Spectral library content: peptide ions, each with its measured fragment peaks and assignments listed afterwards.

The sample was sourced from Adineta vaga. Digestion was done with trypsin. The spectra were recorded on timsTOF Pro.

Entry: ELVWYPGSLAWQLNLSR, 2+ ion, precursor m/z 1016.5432
243.13   169 [b2] | 244.09   55 | 286.16   156 [internal-VW] | 322.15   108 | 342.20   439 [b3] | 355.20   51
357.18   42 | 357.25   136 | 361.18   58 | 370.18   132 | 373.13   48 | 406.19   52
449.22   91 [internal-VWY] | 460.24   47 | 461.25   68 | 462.25   40 | 475.22   45 | 479.19   57
482.28   56 | 483.26   67 | 485.21   168 | 489.29   143 [y4] | 500.29   267 [a4] | 502.23   79
505.27   128 | 510.27   208 [b4-H2O] | 515.32   64 | 528.28   603 [b4] | 562.29   71 | 578.26   133
590.29   41 | 592.28   303 | 602.36   157 [y5] | 612.42   40 | 613.27   212 | 646.33   130
662.82   65 | 663.35   395 [a5] | 671.37   279 [y12^2+] | 671.87   377 [y12^2+ M+1] | 673.33   142 [b5-H2O] | 691.35   1000 [b5]
708.37   39 | 722.36   44 | 730.42   162 [y6] | 742.30   255 | 752.90   313 [y13^2+] | 753.39   44
766.88   56 | 788.40   104 [b6] | 845.42   41 [b7] | 845.93   173 [y14^2+] | 895.46   104 [y15^2+] | 903.97   68
904.46   91 | 916.50   187 [y7] | 919.51   45 | 987.53   211 [y8] | 999.54   46 | 1100.62   170 [y9]
1245.69   42 | 1290.65   199 | 1341.73   863 [y12] | 1504.79   195 [y13]
Confidence: near certain, 99%

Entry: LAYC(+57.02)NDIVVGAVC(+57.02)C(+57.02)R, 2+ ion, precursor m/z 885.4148
249.13   36 | 390.11   79 [internal-C(+57.02)ND] | 393.18   32 | 418.21   35 | 478.16   56 [y3-NH3] | 495.18   179 [y3]
503.20   137 | 508.23   96 [b4] | 521.27   41 | 553.17   150 [internal-YC(+57.02)ND] | 573.25   32 | 594.25   307 [y4]
602.27   88 | 622.27   109 [b5] | 638.27   33 | 639.26   32 | 662.27   40 | 665.29   157 [y5]
666.25   70 | 680.29   42 | 688.31   31 | 711.82   37 [y12^2+] | 712.32   50 [y12^2+ M+1] | 720.27   204 [b6-NH3]
721.28   58 | 722.27   34 | 722.31   1000 [y6] | 723.35   33 | 724.30   250 | 737.29   249 [b6]
748.29   44 | 748.31   39 | 765.32   113 | 769.36   36 | 778.40   33 | 786.37   51
787.34   36 | 793.35   106 [y13^2+] | 805.36   33 | 821.37   661 [y7] | 833.35   155 [b7-NH3] | 834.87   32
836.35   44 | 848.42   31 | 850.38   190 [b7] | 862.87   33 | 864.39   30 | 876.90   45 [parent-NH3^2+]
876.94   35 | 887.93   39 | 920.44   702 [y8] | 932.42   67 [b8-NH3] | 932.45   30 | 936.44   73
941.47   32 | 949.45   143 [b8] | 977.48   60 | 1031.49   33 [b9-NH3] | 1033.53   159 [y9] | 1048.51   88 [b9]
1050.51   36 | 1148.55   125 [y10] | 1262.60   83 [y11] | 1275.65   37 [b12]
Confidence: near certain, 99%

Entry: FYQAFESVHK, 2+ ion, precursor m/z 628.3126
245.09   52 | 266.16   55 [y2-H2O] | 283.14   330 [a2] | 284.17   136 [y2] | 292.13   71 [internal-YQ] | 311.14   92 [b2]
357.17   46 | 362.24   85 | 383.24   47 [y3] | 439.20   219 [b3] | 452.25   75 | 459.19   37
464.24   102 [y8-H2O^2+] | 464.74   256 | 470.27   273 [y4] | 473.24   81 [y8^2+] | 477.27   73 | 509.28   52
510.23   95 [b4] | 537.25   60 | 537.76   112 | 548.31   352 | 554.78   158 [y9^2+] | 566.37   38
580.31   72 | 581.30   127 [y5-H2O] | 598.32   49 | 599.31   358 [y5] | 600.27   64 | 611.85   46
612.34   44 | 619.80   46 [parent-NH3^2+] | 620.82   53 | 620.85   843 | 643.32   58 | 644.31   51
661.39   256 | 671.31   49 | 689.32   91 | 693.39   74 | 694.38   46 | 728.37   66 [y6-H2O]
744.35   38 | 746.38   686 [y6] | 771.44   47 | 772.42   77 | 789.45   238 | 799.38   63
799.41   52 [y7-H2O] | 800.39   128 [y7-NH3] | 817.42   1000 [y7] | 872.48   90 | 879.45   124 | 886.45   47
904.47   586 | 910.44   57 | 927.47   115 [y8-H2O] | 928.45   309 [y8-NH3] | 945.48   697 [y8] | 966.49   54
999.55   40 | 1017.56   631 | 1073.50   38 | 1108.54   107 [y9]
Confidence: near certain, 99%

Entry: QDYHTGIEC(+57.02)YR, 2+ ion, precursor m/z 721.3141
249.16   135 | 277.15   37 | 357.20   42 | 389.15   38 [b3-H2O] | 405.22   41 | 406.22   55
450.23   85 | 499.20   159 | 509.24   48 [y8-H2O^2+] | 510.23   72 | 518.24   47 [y8^2+] | 520.26   46
528.19   55 | 545.20   34 | 564.25   49 | 565.26   103 | 566.25   38 | 573.26   77
573.76   125 | 582.76   62 | 583.24   53 | 591.27   35 [y9-NH3^2+] | 599.77   230 [y9^2+] | 604.35   55
627.26   104 [y4] | 633.34   40 | 639.31   46 | 639.81   48 | 645.27   41 [b5] | 656.36   48
657.29   34 [y10^2+] | 693.30   63 | 694.30   161 | 694.80   35 | 700.32   36 | 703.33   56
703.80   181 | 712.31   879 [parent-H2O^2+] | 712.81   1000 [parent-NH3^2+] | 714.30   82 | 714.32   48 | 723.37   45
723.83   87 | 740.35   91 [y5] | 792.40   35 | 797.36   245 [y6] | 798.33   54 | 808.33   145
809.33   241 | 812.47   147 | 898.41   235 [y7] | 911.54   81 | 921.41   86 | 922.42   113
984.51   43 | 1035.44   43 | 1035.46   153 [y8] | 1036.47   304 | 1048.43   39 | 1147.49   90
1163.52   80 | 1164.52   97 | 1165.52   99 | 1175.48   38
Confidence: near certain, 99%